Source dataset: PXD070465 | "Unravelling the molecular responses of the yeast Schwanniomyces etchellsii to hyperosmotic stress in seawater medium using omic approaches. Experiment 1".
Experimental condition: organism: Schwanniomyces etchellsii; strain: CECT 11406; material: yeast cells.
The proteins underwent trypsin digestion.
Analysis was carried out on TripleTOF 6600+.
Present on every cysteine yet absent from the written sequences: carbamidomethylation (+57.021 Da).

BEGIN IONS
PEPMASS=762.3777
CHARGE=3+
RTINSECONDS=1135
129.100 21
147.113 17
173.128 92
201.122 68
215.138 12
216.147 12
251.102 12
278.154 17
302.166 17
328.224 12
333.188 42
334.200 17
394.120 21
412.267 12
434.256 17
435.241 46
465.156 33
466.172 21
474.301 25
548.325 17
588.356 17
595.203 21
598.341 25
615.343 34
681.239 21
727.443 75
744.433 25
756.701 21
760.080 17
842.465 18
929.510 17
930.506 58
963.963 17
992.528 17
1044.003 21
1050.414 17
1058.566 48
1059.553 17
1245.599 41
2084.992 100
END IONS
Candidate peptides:
1. TVTGFTDKGEEQMQVDKIMK	90%
Mods: none
Chemical formula: C97H161N25O34S2
Precursor error: +1.5 ppm
Cleavages seen: 6 of 19
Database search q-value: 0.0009
Neutral mass: 2284.111 Da
Stretches of unproven order: T1-V2, F5-Q12, M13-I18
Annotation:
2084.99 → y18
173.13 → a2
201.12 → b2
129.10 → y1-H2O
756.70 → parent-NH3+++
147.11 → y1
278.15 → y2
302.17 → b3
963.96 → y16++
992.53 → y8
Likely also present: DYDAESDPGVLSVR [z=2] - b4 465.16, y4 474.30, b6 681.24, y7 727.44, y8 842.47